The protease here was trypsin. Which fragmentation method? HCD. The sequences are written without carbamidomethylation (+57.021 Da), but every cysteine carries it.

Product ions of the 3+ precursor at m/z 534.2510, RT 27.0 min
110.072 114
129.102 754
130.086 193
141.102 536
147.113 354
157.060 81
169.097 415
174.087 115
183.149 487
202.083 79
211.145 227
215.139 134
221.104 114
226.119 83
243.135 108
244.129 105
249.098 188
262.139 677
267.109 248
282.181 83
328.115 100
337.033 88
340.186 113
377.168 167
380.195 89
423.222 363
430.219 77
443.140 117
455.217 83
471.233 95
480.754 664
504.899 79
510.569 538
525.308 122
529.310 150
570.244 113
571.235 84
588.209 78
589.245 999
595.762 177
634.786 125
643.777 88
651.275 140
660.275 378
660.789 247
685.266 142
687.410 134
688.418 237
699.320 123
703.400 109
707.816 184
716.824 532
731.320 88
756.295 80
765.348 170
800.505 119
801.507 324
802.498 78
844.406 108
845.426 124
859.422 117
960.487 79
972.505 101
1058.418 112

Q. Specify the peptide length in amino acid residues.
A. Number of residues: 14.

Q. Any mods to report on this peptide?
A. None to report.

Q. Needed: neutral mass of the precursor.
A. 1599.731 Da, obtained as 3 × (m/z − 1.00728).

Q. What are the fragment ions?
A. 147.113: y1 +K, 262.139: y2 +D, 377.168: y3 +D, 589.245: y5 +PD, 845.426: y7 +KK, 423.222: y7++, 595.762: y10++ +DDD, 660.275: y11++ +E, 716.824: y12++ +L, 765.348: y13++ +P, 510.569: y13+++, 169.097: b2 +AP, 282.181: b3 +L, 756.295: b7, 129.102: y1-H2O, 130.086: y1-NH3, 244.129: y2-H2O, 571.235: y5-H2O, 699.320: y6-H2O, 651.275: y11-H2O++, 707.816: y12-H2O++, 141.102: a2, 183.149: PL-CO internal, 211.145: PL internal, 215.139: LE-CO internal, 243.135: LE internal, 328.115: PDD internal, 340.186: PLE internal, 443.140: PDDD internal, 570.244: PLEDD internal, 685.266: PLEDDD internal

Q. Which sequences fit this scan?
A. APLEDDDKKPDDDK [99%]